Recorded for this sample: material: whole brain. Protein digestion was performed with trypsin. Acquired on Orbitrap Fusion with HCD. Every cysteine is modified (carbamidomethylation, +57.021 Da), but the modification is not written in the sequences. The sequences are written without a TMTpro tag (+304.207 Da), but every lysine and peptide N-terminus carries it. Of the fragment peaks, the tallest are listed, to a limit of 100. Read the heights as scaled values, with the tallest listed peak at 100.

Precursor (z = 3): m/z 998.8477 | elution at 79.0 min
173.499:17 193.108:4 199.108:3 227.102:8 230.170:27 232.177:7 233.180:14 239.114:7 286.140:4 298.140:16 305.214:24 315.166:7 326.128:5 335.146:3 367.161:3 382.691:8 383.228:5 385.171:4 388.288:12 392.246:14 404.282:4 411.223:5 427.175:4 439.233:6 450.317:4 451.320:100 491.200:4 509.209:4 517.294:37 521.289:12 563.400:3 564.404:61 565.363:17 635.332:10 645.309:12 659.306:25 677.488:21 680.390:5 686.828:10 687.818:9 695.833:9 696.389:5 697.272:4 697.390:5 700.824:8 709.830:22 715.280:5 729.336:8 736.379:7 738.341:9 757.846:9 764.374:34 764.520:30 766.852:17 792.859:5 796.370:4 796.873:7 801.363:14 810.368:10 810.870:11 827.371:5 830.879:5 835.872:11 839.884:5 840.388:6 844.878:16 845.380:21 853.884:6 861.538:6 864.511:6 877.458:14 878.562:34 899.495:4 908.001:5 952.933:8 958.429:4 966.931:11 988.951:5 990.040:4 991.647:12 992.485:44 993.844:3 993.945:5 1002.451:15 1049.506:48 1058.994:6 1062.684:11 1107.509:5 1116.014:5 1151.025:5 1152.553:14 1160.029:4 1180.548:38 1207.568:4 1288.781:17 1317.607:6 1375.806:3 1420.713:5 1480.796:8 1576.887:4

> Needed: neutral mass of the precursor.
By the relation M = (m/z − 1.00728) × 3, M is 2993.521 Da.

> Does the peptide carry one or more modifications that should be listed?
No, none.

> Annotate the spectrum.
451.320 = y1; 564.404 = y2; 677.488 = y3; 764.520 = y4; 878.562 = y5; 991.647 = y6; 1062.684 = y7; 1288.781 = y9; 1375.806 = y10; 1576.887 = y13; 908.001 = y15^2+; 392.246 = b1; 521.289 = b2; 635.332 = b3; 764.374 = b4; 877.458 = b5; 992.485 = b6; 1049.506 = b7; 1180.548 = b8; 1317.607 = b9; 659.306 = b9^2+; 709.830 = b10^2+; 738.341 = b11^2+; 766.852 = b12^2+; 810.368 = b13^2+; 853.884 = b14^2+; 966.931 = b16^2+; 1002.451 = b17^2+; 1058.994 = b18^2+; 1116.014 = b19^2+; 861.538 = y5-NH3; 899.495 = y15-NH3^2+; 700.824 = b10-H2O^2+; 729.336 = b11-H2O^2+; 757.846 = b12-H2O^2+; 801.363 = b13-H2O^2+; 844.878 = b14-H2O^2+; 993.945 = b17-NH3^2+; 1107.509 = b19-NH3^2+; 1151.025 = b20-NH3^2+; 1207.568 = b21-NH3^2+; 736.379 = a4; 1152.553 = a8; 199.108 = internal PE-CO; 227.102 = internal PE; 239.114 = internal HT; 286.140 = internal LDG; 298.140 = internal PEA; 315.166 = internal LNS; 326.128 = internal GMH; 385.171 = internal SPEA; 411.223 = internal PEAL; 427.175 = internal GMHT; 305.214 = whole tag; 810.870 = b13^2+ M+1; 845.380 = b14-H2O^2+ M+1

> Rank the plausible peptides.
SENELDGMHTGGSSPEALNSLLK [high, 99%]

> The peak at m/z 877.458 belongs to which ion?
That peak, m/z 877.458, is b5: the first 5 residues (SENEL), charge 1+.

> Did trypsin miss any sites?
It has none.